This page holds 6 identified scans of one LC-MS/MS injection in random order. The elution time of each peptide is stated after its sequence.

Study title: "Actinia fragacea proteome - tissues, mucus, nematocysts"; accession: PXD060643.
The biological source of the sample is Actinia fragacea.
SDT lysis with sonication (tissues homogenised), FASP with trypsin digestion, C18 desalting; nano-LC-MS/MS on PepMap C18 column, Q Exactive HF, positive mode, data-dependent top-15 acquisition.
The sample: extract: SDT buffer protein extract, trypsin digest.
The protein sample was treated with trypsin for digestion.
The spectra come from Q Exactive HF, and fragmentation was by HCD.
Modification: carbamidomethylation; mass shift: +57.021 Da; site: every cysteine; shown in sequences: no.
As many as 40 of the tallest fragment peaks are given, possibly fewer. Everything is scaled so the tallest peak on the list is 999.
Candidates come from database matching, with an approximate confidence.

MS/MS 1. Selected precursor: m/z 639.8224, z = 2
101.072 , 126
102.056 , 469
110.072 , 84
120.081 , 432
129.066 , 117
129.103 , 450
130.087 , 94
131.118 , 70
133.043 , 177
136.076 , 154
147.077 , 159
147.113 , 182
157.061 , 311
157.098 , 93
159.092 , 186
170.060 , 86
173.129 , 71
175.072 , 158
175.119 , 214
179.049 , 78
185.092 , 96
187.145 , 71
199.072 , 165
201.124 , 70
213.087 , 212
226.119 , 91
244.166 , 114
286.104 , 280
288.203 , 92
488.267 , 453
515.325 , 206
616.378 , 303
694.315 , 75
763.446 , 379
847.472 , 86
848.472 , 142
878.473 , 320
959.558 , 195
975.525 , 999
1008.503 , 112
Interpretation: SSEPDFTNIIR 0.99
Fragment matches: 175.119 (y1), 288.203 (y2), 515.325 (y4), 616.378 (y5), 763.446 (y6), 878.473 (y7), 975.525 (y8), 488.267 (y8++), 175.072 (b2), 157.061 (b2-H2O), 286.104 (b3-H2O), 147.077 (a2), 185.092 (int PD-CO), 213.087 (int PD), 102.056 (imm(E)), 120.081 (imm(F))
Recorded at 50.5 min

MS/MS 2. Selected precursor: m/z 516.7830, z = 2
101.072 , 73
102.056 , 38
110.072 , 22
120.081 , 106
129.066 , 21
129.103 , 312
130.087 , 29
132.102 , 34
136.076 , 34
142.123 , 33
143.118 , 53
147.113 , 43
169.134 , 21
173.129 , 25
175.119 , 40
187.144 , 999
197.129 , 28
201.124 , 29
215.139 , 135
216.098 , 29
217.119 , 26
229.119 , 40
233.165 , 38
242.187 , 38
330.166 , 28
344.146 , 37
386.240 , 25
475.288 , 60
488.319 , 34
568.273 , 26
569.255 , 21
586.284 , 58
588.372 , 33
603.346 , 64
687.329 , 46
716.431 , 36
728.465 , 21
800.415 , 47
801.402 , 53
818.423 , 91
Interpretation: TIDDLKNTI 0.99
Fragment matches: 132.102 (y1), 475.288 (y4), 588.372 (y5), 818.423 (y7), 215.139 (b2), 330.166 (b3), 800.415 (b7), 801.402 (y7-NH3), 197.129 (b2-H2O), 187.144 (a2), 201.124 (int ID-CO), 216.098 (int NT), 229.119 (int ID), 242.187 (int LK), 344.146 (int IDD)
Recorded at 39.1 min

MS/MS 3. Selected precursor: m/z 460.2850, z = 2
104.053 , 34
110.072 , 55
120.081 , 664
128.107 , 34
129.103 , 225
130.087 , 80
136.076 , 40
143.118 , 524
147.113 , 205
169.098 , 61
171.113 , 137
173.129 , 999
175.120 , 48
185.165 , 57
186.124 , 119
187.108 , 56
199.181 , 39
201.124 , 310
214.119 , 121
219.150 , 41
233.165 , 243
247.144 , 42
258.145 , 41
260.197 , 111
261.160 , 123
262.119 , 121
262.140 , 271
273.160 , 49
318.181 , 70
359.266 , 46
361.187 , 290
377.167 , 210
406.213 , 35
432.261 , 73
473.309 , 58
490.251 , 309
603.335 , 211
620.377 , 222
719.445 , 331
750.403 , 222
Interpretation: SLVFNVLK 0.99
Fragment matches: 147.113 (y1), 260.197 (y2), 359.266 (y3), 473.309 (y4), 620.377 (y5), 719.445 (y6), 201.124 (b2), 129.103 (y1-H2O), 130.087 (y1-NH3), 173.129 (a2), 186.124 (int NV-CO), 214.119 (int NV), 219.150 (int VF-CO), 247.144 (int VF), 262.119 (int FN), 361.187 (int VFN), 120.081 (imm(F))
Recorded at 52.3 min

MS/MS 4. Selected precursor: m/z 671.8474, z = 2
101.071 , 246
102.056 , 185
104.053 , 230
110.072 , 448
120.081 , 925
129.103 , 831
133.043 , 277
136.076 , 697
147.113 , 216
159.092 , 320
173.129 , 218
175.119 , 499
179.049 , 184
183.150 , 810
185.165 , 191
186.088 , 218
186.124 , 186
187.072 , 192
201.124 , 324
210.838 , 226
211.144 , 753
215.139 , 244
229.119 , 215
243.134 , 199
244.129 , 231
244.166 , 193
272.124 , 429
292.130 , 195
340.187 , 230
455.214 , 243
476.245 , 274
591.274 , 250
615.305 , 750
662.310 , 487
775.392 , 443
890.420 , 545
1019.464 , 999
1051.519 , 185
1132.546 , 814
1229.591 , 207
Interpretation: LPLEDLADVSDR 0.99
Fragment matches: 175.119 (y1), 476.245 (y4), 591.274 (y5), 662.310 (y6), 775.392 (y7), 890.420 (y8), 1019.464 (y9), 1132.546 (y10), 1229.591 (y11), 615.305 (y11++), 211.144 (b2), 183.150 (a2), 187.072 (int AD), 201.124 (int DL-CO), 215.139 (int LE-CO), 229.119 (int DL), 243.134 (int LE), 340.187 (int PLE), 455.214 (int PLED), 102.056 (imm(E))
Recorded at 55.3 min

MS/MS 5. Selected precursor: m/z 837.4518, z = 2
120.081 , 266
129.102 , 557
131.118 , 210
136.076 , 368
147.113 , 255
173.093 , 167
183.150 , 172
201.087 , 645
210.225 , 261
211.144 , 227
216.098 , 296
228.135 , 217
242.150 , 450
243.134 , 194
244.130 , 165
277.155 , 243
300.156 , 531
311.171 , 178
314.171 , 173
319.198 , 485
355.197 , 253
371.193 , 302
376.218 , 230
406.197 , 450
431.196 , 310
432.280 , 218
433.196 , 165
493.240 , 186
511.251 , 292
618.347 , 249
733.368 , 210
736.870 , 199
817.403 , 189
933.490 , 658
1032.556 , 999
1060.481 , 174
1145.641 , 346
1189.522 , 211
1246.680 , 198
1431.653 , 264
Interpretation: EALNTIVSIDLETQK 0.99
Fragment matches: 147.113 (y1), 376.218 (y3), 618.347 (y5), 733.368 (y6), 933.490 (y8), 1032.556 (y9), 1145.641 (y10), 1246.680 (y11), 201.087 (b2), 314.171 (b3), 129.102 (y1-H2O), 511.251 (b5-H2O), 173.093 (a2)
Recorded at 61.5 min

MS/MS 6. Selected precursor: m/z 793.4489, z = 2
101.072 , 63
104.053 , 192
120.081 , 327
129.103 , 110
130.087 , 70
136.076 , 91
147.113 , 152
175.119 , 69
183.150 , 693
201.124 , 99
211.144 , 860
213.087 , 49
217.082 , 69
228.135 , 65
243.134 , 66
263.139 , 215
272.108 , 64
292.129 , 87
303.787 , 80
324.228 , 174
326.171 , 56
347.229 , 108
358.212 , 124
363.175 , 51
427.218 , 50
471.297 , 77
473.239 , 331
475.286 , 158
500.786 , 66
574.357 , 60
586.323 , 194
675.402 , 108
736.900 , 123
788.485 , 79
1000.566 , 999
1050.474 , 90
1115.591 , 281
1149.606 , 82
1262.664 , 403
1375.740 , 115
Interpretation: LPIFDPDLTVQSLK 0.99
Fragment matches: 147.113 (y1), 347.229 (y3), 475.286 (y4), 574.357 (y5), 675.402 (y6), 788.485 (y7), 1000.566 (y9), 500.786 (y9++), 1115.591 (y10), 1262.664 (y11), 1375.740 (y12), 736.900 (y13++), 211.144 (b2), 324.228 (b3), 471.297 (b4), 586.323 (b5), 129.103 (y1-H2O), 130.087 (y1-NH3), 183.150 (a2), 201.124 (int TV), 213.087 (int DP), 228.135 (int VQ), 326.171 (int PDL), 358.212 (int PIF), 427.218 (int PDLT), 473.239 (int PIFD), 101.072 (imm(Q)), 120.081 (imm(F))
Recorded at 72.4 min